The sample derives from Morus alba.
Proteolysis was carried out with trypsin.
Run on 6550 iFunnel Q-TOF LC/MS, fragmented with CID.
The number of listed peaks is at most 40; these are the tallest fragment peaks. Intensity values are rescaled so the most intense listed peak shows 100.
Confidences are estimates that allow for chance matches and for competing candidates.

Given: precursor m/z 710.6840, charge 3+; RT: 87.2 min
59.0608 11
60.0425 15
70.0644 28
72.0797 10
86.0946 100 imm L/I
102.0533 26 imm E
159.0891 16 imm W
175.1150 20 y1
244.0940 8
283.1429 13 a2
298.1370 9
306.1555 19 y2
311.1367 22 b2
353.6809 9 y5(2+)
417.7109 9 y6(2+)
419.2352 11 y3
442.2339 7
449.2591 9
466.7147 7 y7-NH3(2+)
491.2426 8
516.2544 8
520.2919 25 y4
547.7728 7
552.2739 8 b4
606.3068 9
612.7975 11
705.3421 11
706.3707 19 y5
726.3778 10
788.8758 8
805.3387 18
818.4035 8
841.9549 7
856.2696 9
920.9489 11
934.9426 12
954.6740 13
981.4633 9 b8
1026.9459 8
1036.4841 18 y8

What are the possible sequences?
{"YFLQATQELSDQWTLMR": 0.99}

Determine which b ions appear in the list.
b2, b4 and b8.

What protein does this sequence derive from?
Putative Xaa-Pro aminopeptidase P (L484_009039, W9RAY7, Morus notabilis), residues 72 to 88.

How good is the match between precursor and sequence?
From the calculated m/z, 710.6823, an error of +2.3 ppm follows.